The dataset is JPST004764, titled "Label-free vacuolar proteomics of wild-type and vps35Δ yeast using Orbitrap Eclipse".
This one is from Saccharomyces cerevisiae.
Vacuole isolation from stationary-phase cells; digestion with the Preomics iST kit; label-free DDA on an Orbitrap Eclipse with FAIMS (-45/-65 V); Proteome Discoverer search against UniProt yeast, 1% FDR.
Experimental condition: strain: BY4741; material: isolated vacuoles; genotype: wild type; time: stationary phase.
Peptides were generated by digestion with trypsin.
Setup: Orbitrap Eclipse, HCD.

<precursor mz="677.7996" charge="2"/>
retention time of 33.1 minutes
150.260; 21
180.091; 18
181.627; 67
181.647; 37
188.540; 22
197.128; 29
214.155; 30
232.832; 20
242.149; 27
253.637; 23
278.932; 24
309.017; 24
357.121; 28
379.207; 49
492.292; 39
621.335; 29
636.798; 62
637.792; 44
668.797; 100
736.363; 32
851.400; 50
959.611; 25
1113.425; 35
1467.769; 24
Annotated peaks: 379.207 = y(3); 492.292 = y(4); 621.335 = y(5); 736.363 = y(6); 242.149 = b(2); 214.155 = a(2); 668.797 = p-H2O 2+
Proposed peptide: QLDM[+15.9949]DDEIGFR
Confidence: secure, 99%
Not ruled out: n/a
Mods: oxidation on M4; Formula: C56H87N15O22S; Error: -1.8 ppm; Matched intensity: 36%; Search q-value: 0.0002; Residues the ladder does not order: Q1-L2, D3-D5, G9-R11